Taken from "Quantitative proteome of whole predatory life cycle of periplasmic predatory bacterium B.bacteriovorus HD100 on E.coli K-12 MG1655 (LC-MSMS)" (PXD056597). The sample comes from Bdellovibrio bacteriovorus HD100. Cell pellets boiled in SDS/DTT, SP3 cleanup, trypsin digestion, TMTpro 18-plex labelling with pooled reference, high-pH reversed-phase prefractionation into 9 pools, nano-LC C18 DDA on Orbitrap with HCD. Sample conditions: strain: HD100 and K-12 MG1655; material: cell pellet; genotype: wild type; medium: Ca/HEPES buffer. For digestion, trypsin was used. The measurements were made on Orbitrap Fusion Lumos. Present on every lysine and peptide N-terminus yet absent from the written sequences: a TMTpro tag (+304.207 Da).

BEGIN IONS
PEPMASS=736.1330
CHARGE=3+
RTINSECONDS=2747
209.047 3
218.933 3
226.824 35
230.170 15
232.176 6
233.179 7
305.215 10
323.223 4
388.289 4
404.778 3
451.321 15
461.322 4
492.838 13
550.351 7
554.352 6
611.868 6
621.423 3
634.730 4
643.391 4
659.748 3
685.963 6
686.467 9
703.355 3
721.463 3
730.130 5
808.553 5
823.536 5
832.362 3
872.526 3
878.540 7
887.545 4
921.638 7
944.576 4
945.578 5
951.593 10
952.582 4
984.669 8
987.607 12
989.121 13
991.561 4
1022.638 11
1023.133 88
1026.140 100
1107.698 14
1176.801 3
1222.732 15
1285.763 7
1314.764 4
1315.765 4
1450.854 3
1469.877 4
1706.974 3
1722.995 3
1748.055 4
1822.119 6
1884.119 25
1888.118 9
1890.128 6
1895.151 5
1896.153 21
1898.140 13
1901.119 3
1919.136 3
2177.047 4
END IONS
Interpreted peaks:
451.321  y1 +K
984.669  y3 +TK
492.838  y3^2
550.351  y4^2 +D
1285.763  y6 +AD
643.391  y6^2
1469.877  y8 +AI
808.553  b2 +KA
404.778  b2^2
921.638  b3 +I
461.322  b3^2
1107.698  b5 +AD
554.352  b5^2
1222.732  b6 +D
611.868  b6^2
878.540  b8^2 +TK
730.130  parent-H2O^3
305.215  intact tag
Best match: KAIADDTKK
ID confidence: almost certain, 99%
Elemental formula: C74[13C]28H176N16[15N]8O27; Precursor mass error: -3.0 ppm; Share of listed intensity explained: 22%; Bonds covered: 6 of 8; Taxon: Bdellovibrio bacteriovorus